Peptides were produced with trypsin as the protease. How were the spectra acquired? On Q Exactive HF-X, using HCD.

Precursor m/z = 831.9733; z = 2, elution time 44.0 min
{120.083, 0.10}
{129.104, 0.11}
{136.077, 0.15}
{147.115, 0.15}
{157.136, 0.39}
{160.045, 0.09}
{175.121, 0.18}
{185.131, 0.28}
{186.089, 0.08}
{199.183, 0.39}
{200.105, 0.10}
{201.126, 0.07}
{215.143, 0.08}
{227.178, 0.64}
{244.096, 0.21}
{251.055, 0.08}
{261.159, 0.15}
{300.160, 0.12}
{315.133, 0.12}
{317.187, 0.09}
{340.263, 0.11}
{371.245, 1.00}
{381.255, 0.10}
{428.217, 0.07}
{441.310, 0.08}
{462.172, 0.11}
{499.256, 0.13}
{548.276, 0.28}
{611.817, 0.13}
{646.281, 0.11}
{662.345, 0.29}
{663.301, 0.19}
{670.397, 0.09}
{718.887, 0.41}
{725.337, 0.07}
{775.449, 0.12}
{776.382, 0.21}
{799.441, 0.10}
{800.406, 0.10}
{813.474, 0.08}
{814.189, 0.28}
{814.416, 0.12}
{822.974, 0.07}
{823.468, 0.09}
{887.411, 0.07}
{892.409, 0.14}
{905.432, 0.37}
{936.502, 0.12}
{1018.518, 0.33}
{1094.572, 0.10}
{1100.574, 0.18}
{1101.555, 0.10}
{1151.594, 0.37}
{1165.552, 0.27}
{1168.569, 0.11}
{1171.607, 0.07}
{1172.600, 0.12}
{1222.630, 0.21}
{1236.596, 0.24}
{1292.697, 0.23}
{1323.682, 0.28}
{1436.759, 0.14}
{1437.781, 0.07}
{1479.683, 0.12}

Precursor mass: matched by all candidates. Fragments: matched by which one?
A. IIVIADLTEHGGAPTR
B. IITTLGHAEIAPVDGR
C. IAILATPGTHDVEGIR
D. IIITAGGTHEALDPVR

Pick D, IIITAGGTHEALDPVR. b and y ions matched: 4 for A, 5 for B, 2 for C and 17 for D.

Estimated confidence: 0.99
Peak labels: 175.121: y1, 186.089: int. AGG, 199.183: a2, 215.143: int. IT, 227.178: b2, 340.263: b3, 371.245: y3, 441.310: b4, 611.817: y12^2, 662.345: y13^2, 670.397: y6, 718.887: y14^2, 799.441: y7, 822.974: precursor-18^2, 936.502: y8, 1094.572: y10, 1151.594: y11, 1222.630: y12, 1292.697: b13, 1323.682: y13, 1436.759: y14
Probably co-isolated: AIDQAM(+15.99)IELDGTENK [z=2] - 147.115: y1, 185.131: b2, 261.159: y2, 300.160: b3, 428.217: b4, 499.256: b5, 548.276: y5, 663.301: y6, 905.432: y8, 1018.518: y9, 1165.552: y10, 1236.596: y11, 1479.683: y13